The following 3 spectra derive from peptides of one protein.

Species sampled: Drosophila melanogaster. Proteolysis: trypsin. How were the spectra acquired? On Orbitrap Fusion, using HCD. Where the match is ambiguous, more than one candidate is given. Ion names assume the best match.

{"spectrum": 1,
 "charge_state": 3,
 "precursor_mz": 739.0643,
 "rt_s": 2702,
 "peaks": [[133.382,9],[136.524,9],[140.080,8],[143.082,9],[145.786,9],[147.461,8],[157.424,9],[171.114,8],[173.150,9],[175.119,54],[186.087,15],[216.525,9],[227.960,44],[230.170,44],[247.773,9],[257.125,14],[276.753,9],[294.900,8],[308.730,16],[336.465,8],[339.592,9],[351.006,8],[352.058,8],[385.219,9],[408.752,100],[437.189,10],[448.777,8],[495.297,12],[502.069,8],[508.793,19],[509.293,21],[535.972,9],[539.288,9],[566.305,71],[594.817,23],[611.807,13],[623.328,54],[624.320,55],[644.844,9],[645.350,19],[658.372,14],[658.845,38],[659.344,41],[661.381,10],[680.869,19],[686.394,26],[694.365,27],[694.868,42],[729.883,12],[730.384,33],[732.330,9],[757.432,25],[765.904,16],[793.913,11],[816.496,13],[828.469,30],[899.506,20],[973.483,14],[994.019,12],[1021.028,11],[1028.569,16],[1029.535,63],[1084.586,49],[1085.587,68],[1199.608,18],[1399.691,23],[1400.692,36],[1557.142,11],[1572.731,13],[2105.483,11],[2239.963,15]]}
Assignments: 143.08: int AA, 171.11: int VA, 175.12: y1, 186.09: int GQ, 230.17: tag ion, 257.13: int AGQ, 385.22: y4-NH3, 408.75: b4 2+, 508.79: b6 2+, 509.29: b6 2+ 13C, 566.31: b7 2+, 594.82: b8 2+, 623.33: b9 2+, 658.85: b10 2+, 659.34: b10 2+ 13C, 686.39: y7, 694.37: b11 2+, 694.87: b11 2+ 13C, 729.88: b12 2+, 757.43: y8, 793.91: b14 2+, 816.50: b4, 828.47: y9, 899.51: y10, 1084.59: y13, 1199.61: y14, 1399.69: y16, 1400.69: y16 13C
Candidate sequences:
- (+229.16)-GK(+229.16)GDAEDGGAAAAGQVAGVR, 99%

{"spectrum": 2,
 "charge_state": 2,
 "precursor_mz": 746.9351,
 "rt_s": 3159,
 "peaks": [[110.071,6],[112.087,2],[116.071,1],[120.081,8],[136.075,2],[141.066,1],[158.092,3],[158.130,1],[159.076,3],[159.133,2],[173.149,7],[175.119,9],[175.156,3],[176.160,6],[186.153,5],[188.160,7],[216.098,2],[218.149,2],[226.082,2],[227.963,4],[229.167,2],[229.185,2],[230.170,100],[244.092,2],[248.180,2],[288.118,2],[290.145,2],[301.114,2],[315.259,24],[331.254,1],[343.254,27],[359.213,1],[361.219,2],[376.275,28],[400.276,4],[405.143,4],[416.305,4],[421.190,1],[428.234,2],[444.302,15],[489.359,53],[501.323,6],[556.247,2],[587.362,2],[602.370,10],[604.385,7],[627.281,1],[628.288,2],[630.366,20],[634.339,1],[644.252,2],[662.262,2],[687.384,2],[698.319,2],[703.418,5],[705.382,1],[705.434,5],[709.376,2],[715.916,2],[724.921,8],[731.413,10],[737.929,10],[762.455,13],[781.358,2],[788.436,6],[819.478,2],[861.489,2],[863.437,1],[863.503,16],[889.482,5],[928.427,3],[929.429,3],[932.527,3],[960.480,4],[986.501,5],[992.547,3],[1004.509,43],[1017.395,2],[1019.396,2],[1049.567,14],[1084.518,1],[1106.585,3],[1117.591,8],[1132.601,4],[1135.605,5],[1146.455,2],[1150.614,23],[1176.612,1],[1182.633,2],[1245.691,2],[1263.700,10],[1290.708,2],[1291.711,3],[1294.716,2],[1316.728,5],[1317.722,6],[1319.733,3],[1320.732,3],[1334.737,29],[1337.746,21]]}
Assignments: 141.07: int TG-H2O, 159.08: int TG, 230.17: tag ion, 288.12: int TGE, 315.26: a1, 343.25: b1, 376.28: y1, 416.31: a2, 444.30: b2, 489.36: y2, 501.32: b3, 587.36: y3-NH3, 602.37: a4, 604.39: y3, 630.37: b4, 703.42: a5, 705.43: y4, 731.41: b5, 737.93: precursor-H2O 2+, 762.46: y5, 788.44: b6, 861.49: a7, 863.50: y6, 889.48: b7, 986.50: b8-H2O, 992.55: y7, 1004.51: b8, 1049.57: y8, 1117.59: b9, 1132.60: y9-H2O, 1150.61: y9
Candidate sequences:
- (+229.16)-LTGETGTDLK(+229.16), 99%

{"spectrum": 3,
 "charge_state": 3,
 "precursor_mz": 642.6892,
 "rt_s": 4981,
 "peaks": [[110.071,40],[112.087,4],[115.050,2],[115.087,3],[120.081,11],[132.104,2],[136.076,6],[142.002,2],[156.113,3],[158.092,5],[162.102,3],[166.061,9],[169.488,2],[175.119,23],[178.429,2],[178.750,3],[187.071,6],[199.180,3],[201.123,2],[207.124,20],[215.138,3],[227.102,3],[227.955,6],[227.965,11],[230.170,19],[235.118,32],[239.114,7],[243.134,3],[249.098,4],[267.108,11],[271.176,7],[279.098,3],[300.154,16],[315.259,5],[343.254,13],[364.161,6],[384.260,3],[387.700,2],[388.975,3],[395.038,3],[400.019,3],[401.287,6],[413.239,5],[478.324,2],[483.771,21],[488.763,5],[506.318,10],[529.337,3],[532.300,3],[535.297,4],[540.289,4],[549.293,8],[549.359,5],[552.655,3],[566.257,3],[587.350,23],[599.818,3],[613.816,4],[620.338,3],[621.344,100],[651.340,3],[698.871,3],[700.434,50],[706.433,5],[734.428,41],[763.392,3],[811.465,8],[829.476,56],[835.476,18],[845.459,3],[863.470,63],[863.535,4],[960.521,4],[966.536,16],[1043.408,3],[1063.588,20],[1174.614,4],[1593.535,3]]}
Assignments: 110.07: Imm-H, 112.09: Imm-R-NH3, 136.08: Imm-Y, 158.09: y1-NH3, 175.12: y1, 187.07: int GE, 207.12: int PH-CO, 215.14: int LE-CO, 227.10: int EP, 230.17: tag ion, 235.12: int PH, 239.11: int HE-CO, 243.13: int LE, 249.10: int HE-H2O, 267.11: int HE, 271.18: y2-NH3, 279.10: int YD, 300.15: int ELG, 315.26: a1, 343.25: b1, 364.16: int EPH, 384.26: y3-NH3, 401.29: y3, 413.24: int LGEL, 478.32: a2, 483.77: y8 2+, 506.32: b2, 532.30: y9 2+, 540.29: b7-H2O 2+, 549.29: b7 2+, 587.35: y5, 613.82: b8 2+, 621.34: b3, 698.87: b10 2+, 700.43: y6, 706.43: a4, 734.43: b4, 763.39: b11 2+, 811.47: y7-H2O, 829.48: y7, 835.48: a5, 845.46: b5-H2O, 863.47: b5, 960.52: b6, 966.54: y8, 1063.59: y9, 1174.61: y10-H2O
Candidate sequences:
- (+229.16)-LYDLEPHELGELIR, 99%

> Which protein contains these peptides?
U5 small nuclear ribonucleoprotein 200 kDa helicase (Brr2, Q9VUV9).